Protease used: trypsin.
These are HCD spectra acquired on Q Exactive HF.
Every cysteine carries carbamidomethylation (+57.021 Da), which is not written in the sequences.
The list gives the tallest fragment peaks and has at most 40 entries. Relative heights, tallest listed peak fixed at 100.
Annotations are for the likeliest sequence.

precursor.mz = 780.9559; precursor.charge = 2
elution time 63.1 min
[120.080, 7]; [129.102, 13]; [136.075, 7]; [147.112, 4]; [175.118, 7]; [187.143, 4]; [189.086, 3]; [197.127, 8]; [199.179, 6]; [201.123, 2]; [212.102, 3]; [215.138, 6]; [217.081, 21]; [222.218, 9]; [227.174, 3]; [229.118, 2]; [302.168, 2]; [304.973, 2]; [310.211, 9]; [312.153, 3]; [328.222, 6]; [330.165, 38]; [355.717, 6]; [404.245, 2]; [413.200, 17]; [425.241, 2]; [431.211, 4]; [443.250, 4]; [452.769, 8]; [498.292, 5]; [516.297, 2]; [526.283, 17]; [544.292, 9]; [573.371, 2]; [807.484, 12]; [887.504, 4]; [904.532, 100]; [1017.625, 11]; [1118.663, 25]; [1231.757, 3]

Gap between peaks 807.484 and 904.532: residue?
The residue matching the gap of 97.048 is proline (P), residue mass 97.053.

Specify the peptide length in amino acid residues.
14 residues.

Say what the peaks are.
904.532 y8
330.165 b3
1118.663 y10
217.081 b2
526.283 b5-H2O
807.484 y7
1017.625 y9
310.211 internal-LIT-H2O
544.292 b5
452.769 y8++
197.127 internal-IT-H2O
175.118 y1
199.179 internal-LI-CO
328.222 internal-LIT
215.138 internal-IT
187.143 internal-IT-CO
443.250 b4
887.504 y8-NH3
227.174 internal-LI
189.086 a2
312.153 b3-H2O
1231.757 y11
425.241 b4-H2O
201.123 internal-VT
302.168 a3
404.245 y7++
229.118 internal-DL
573.371 y5

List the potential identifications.
TDLITLPPHVTVVR - very high, 99%

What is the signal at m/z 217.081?
The peak at m/z 217.081 comes from b2, that is, the first 2 residues (TD), charge 1+.

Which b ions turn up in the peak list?
b2, b3, b4 and b5.

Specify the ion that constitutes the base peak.
The annotation at m/z 904.532 is y8, which stands for the last 8 residues (PPHVTVVR), charge 1+.